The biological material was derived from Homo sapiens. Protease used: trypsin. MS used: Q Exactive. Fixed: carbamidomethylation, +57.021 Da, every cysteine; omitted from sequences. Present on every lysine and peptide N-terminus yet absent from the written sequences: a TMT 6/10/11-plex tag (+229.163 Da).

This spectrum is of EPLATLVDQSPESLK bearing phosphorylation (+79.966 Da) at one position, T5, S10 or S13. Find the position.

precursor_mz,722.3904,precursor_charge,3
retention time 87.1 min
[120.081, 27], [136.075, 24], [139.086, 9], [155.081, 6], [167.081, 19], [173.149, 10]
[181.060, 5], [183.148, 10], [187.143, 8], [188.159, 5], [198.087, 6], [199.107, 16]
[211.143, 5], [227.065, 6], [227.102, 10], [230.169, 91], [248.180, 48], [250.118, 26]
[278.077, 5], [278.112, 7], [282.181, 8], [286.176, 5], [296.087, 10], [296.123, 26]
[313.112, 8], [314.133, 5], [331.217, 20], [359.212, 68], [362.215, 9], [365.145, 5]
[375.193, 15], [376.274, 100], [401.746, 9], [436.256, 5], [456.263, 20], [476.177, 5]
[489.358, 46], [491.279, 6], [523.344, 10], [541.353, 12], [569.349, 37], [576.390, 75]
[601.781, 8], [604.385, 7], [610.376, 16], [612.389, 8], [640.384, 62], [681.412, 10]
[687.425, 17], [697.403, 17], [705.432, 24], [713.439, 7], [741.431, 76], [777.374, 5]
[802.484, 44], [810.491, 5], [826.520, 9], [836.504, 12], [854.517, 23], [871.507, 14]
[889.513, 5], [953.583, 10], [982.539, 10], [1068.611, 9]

It is S10, and not S13, that fits y3 at 576.390, y4 at 705.432 and y5 at 802.484. b5 at 741.431, b6 at 854.517 and b7 at 953.583 can be explained by S10 but not by T5. Localized to S10: EPLATLVDQS(+79.97)PESLK.

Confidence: 99%
Fragment ions: int(PL-CO) = 183.148, int(PE-CO) = 199.107, int(PL) = 211.143, int(PE) = 227.102, tag ion = 230.169, int(PLA) = 282.181, int(LAT) = 286.176, int(PES-H2O) = 296.123, int(PES) = 314.133, a1 = 331.217, b1 = 359.212, y1 = 376.274, y5^2 = 401.746, y6-H3PO4^2 = 436.256, b2 = 456.263, y2 = 489.358, a3 = 541.353, b3 = 569.349, y3 = 576.390, a4 = 612.389, b4 = 640.384, y4-H2O = 687.425, y4 = 705.432, a5 = 713.439, b5 = 741.431, y5 = 802.484, a6 = 826.520, b6-H2O = 836.504, b6 = 854.517, y6-H3PO4 = 871.507, b7 = 953.583, b8 = 1068.611